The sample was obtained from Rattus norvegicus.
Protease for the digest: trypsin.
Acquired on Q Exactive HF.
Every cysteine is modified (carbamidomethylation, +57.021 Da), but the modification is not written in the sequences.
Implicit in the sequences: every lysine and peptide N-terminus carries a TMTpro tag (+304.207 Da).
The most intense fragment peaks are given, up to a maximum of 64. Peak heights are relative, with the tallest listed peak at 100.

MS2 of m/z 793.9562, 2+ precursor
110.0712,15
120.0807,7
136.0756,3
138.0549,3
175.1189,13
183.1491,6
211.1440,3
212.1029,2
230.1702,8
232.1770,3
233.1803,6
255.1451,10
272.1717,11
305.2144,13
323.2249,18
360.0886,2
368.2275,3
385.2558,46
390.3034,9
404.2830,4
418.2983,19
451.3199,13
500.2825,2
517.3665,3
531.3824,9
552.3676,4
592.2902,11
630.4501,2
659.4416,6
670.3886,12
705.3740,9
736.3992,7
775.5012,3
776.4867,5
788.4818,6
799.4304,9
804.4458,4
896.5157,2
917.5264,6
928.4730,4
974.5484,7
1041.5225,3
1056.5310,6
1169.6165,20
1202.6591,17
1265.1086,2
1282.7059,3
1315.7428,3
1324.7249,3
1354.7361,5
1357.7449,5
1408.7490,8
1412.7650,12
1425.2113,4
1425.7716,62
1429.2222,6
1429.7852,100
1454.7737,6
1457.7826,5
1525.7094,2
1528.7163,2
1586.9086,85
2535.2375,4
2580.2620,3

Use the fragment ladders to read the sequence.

Neutral precursor mass: 1585.898 Da, from m/z 793.9562 at charge 2+.

y series, read from the C-terminus, starting from water plus a proton (19.018):
y1 175.1189: +156.1011 = R
y2 272.1717: +97.0528 = P
y3 385.2558: +113.0841 = L/I
y4 500.2825: +115.0267 = D
y6 670.3886: +170.1061 = a mass that would fit A + V, or G + L/I
y7 799.4304: +129.0418 = E
y8 928.4730: +129.0426 = E
y9 1056.5310: +128.0580 = Q
y10 1169.6165: +113.0855 = L/I
Subtracting the last y ion from MH+: 417.29 = L/I with the terminal +304.21

b-ion series, N-terminus onward, starting at 1.007 (a proton):
b1 418.2983: +417.2910 = L/I with the terminal +304.21
b2 531.3824: +113.0841 = L/I
b3 659.4416: +128.0592 = Q
b4 788.4818: +129.0402 = E
b5 917.5264: +129.0446 = E
b6 974.5484: +57.0220 = G
b8 1202.6591: +228.1107 = a mass that would fit D + L/I, or E + V, or M + P
b9 1315.7428: +113.0837 = L/I
How far from the last b ion to MH+ minus water? 253.15 = a mass that would fit P + R

Joining the ladders at b 974.5484 and y 500.2825: 113.08 = L/I

We match the spectrum to ILQEEGIDLPR, calculated mass 1585.900 Da. Caveat: nothing in these steps tells L from I.

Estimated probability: 99%
Fragment assignments:
- y1, 175.1189
- y2, 272.1717
- y3, 385.2558
- y4, 500.2825
- y6, 670.3886
- y7, 799.4304
- y8, 928.4730
- y9, 1056.5310
- y10, 1169.6165
- b1, 418.2983
- b2, 531.3824
- b3, 659.4416
- b4, 788.4818
- b5, 917.5264
- b6, 974.5484
- b8, 1202.6591
- b9, 1315.7428
- y2-NH3, 255.1451
- y3-NH3, 368.2275
- a1, 390.3034
- prec, 1586.9086
- cleaved tag, 305.2144